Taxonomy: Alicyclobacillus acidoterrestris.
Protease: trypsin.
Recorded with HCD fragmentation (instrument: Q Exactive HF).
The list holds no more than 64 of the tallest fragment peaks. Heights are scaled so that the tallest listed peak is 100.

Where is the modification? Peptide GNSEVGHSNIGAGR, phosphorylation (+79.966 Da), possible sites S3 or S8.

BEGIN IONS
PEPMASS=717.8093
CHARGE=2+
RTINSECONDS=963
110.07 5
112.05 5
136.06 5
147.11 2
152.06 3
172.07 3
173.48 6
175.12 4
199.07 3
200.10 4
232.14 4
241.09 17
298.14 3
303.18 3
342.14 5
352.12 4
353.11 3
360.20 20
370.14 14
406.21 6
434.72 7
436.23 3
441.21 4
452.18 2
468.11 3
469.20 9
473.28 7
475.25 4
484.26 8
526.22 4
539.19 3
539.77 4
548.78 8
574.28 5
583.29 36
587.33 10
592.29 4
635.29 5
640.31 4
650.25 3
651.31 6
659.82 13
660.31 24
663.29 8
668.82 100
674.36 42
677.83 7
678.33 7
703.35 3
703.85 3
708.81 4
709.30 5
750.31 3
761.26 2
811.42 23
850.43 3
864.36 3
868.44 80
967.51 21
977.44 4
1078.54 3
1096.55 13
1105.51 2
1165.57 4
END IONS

It is on S3, making the peptide GNS[Phospho]EVGHSNIGAGR. Evidence: y7 at 674.36, y8 at 811.42 and y9 at 868.44. Fits S3. Does not fit S8.

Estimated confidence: almost certain
Identified fragments:
H immonium 110.07
b2 172.07
y1 175.12
y2 232.14
b3-H3PO4 241.09
y3 303.18
y4 360.20
b4-H3PO4 370.14
y8(2+) 406.21
y9(2+) 434.72
b4 468.11
b5-H3PO4 469.20
y5 473.28
y10-H2O(2+) 475.25
y10(2+) 484.26
b6-H3PO4 526.22
y11-H2O(2+) 539.77
y11(2+) 548.78
y12-H3PO4(2+) 583.29
y6 587.33
y13-H3PO4(2+) 640.31
b7-H3PO4 663.29
precursor-H3PO4(2+) 668.82
y7 674.36
precursor-H2O(2+) 708.81
precursor-NH3(2+) 709.30
b8-H3PO4 750.31
b7 761.26
y8 811.42
y9-H2O 850.43
b9-H3PO4 864.36
y9 868.44
y10 967.51
b10-H3PO4 977.44
y11-H2O 1078.54
y11 1096.55
b12-H3PO4 1105.51
y12-H3PO4 1165.57